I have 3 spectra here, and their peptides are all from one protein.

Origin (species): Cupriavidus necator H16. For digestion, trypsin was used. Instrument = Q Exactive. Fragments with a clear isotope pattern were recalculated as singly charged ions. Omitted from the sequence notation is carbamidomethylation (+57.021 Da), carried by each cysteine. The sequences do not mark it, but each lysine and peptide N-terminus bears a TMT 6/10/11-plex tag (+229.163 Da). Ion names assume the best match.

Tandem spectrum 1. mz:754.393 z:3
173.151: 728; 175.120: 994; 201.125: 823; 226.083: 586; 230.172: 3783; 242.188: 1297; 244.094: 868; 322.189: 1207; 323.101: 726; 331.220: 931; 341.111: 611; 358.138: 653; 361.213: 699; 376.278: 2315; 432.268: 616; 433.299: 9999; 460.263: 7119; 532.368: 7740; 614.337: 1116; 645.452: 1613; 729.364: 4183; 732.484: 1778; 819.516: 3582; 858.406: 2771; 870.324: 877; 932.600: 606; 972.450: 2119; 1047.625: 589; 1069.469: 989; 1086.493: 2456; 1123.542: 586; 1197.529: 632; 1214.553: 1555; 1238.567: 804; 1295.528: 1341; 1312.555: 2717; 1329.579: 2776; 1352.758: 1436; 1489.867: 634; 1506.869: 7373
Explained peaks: internal-IS at 201.125, internal-EN-H2O at 226.083, cleaved tag at 230.172, internal-EN at 244.094, b1 at 331.220, internal-ENN at 358.138, y1 at 376.278, a2 at 432.268, y2 at 433.299, b2 at 460.263, y3 at 532.368, b4 at 614.337, y4 at 645.452, b5 at 729.364, y5 at 732.484, y6 at 819.516, b6 at 858.406, y7 at 932.600, b7 at 972.450, y8 at 1047.625, b8-NH3 at 1069.469, b8 at 1086.493, b9-NH3 at 1197.529, b9 at 1214.553, b10-NH3 at 1312.555, b10 at 1329.579
Best match: TEPGDENNQDISSLVGK
Confidence: 99%

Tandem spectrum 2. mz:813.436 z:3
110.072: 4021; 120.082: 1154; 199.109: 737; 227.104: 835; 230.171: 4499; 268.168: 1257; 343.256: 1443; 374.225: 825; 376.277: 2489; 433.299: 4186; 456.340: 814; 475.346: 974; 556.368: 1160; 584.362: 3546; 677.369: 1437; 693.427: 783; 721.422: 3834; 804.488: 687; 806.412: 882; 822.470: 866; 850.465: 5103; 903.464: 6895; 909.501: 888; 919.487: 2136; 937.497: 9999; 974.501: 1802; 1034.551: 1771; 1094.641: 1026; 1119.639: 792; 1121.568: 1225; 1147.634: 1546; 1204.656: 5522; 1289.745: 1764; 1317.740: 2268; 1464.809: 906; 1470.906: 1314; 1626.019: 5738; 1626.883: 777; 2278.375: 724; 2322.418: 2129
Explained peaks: immonium H at 110.072, immonium F at 120.082, internal-PE-CO at 199.109, internal-PE at 227.104, cleaved tag at 230.171, internal-PLG at 268.168, b2 at 374.225, y1 at 376.277, y2 at 433.299, a4 at 556.368, b4 at 584.362, y4 at 677.369, a5 at 693.427, b5 at 721.422, y5 at 806.412, a6 at 822.470, b6 at 850.465, y6 at 903.464, a7 at 909.501, b7-H2O at 919.487, b7 at 937.497, y7 at 974.501, b8 at 1034.551, a9 at 1119.639, y8 at 1121.568, b9 at 1147.634, b10 at 1204.656, a11 at 1289.745, b11 at 1317.740, b12 at 1464.809
Best match: GSPIHESPLGLFAPEEDGK
Confidence: 99%

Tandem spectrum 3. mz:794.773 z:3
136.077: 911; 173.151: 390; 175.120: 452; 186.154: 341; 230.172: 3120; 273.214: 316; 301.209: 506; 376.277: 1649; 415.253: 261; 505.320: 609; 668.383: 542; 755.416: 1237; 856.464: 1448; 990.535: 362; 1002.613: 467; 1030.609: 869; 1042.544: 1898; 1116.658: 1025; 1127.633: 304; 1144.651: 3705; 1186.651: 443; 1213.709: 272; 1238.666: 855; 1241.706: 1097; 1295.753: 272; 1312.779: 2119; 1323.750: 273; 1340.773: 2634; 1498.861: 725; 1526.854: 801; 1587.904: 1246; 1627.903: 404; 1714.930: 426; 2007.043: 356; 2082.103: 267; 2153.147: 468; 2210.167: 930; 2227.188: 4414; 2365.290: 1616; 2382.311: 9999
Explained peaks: immonium Y at 136.077, cleaved tag at 230.172, a1 at 273.214, b1 at 301.209, y1 at 376.277, b2 at 415.253, y2 at 505.320, y3 at 668.383, y4 at 755.416, y5 at 856.464, a6 at 1002.613, b6 at 1030.609, y6 at 1042.544, a7 at 1116.658, b7-NH3 at 1127.633, b7 at 1144.651, a8 at 1213.709, y8 at 1238.666, b8 at 1241.706, a9 at 1312.779, b9-NH3 at 1323.750, b9 at 1340.773, a10 at 1498.861, b10 at 1526.854, b11 at 1627.903, b12 at 1714.930, b14 at 2007.043, y14 at 2082.103, prec at 2382.311
Best match: ANNSGKNPVWTSYEK
Confidence: 99%

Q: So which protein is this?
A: Serine protein kinase (prkA, Q0K3C7).

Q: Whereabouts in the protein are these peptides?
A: GSPIHESPLGLFAPEEDGK (137-155), TEPGDENNQDISSLVGK (208-224), ANNSGKNPVWTSYEK (561-575).

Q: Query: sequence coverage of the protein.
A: Sequence coverage is 8% (51 of 640 residues).